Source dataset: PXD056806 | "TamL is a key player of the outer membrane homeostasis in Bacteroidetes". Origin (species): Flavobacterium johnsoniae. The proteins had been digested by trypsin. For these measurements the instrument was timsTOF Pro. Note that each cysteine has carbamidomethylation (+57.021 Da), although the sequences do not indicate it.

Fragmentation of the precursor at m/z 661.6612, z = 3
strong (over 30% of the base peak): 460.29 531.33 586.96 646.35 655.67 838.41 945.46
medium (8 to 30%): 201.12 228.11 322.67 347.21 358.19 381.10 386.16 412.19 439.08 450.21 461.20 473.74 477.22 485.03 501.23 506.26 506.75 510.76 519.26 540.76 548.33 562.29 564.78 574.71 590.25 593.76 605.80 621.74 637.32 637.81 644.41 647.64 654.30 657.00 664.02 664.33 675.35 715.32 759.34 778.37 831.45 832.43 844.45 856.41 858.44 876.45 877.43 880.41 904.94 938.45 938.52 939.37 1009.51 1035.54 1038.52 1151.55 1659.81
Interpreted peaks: y3 +ATR 347.21 | y4 +L 460.29 | y5 +A 531.33 | y6 +D 646.35 | y8 +GQ[Deamidated] 832.43 | y16²⁺ 877.43 | b8 938.45 | b9²⁺ +V 519.26 | b10 +N 1151.55 | b17²⁺ 904.94 | y11-H2O²⁺ 564.78 | precursor-H2O³⁺ 655.67
Matches: {"TKETTEFTVNGQ[Deamidated]DALATR": 0.65, "TKETTEFTVNGQDALATR at M+1": 0.25, "TKETTEFTVN[Deamidated]GQDALATR": 0.10}
Taxon: Flavobacterium johnsoniae | Neutral mass: 1981.962 Da